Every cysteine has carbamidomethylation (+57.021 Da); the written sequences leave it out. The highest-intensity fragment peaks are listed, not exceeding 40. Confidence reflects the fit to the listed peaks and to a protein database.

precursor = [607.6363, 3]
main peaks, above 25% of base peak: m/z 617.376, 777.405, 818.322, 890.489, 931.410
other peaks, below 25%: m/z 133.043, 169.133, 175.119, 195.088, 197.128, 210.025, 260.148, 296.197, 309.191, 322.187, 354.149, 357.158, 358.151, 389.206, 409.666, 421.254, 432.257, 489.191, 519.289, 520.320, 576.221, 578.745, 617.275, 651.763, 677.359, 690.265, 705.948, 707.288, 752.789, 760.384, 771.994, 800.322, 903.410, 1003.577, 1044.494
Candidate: GHYMSGGQLLCPVVFR
Confidence: 99%
Modifications: only the fixed ones | Molecular formula: C81H125N23O21S2 | Share of listed intensity explained: 84% | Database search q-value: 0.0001 | Precursor neutral mass: 1819.887 Da | Order taken from the database: G1-H2
Identified fragments: imm. C(cam) 133.043; internal-PV-CO 169.133; y1 175.119; b2 195.088; internal-PV 197.128; internal-PVV 296.197; y5++ 309.191; y2 322.187; internal-CPV 357.158; b3 358.151; y6++ 389.206; b8++ 409.666; y3 421.254; b4 489.191; y4 520.320; b5 576.221; y5 617.376; b7 690.265; y6-NH3 760.384; y6 777.405; b8-H2O 800.322; b8 818.322; y7 890.489; a9 903.410; b9 931.410; y8 1003.577; b10 1044.494

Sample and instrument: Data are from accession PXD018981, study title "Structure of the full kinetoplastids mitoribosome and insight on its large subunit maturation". Species listed for the study: Leishmania tarentolae and Trypanosoma cruzi cruzi. The protease used was trypsin. What were the spectra measured on? Q Exactive.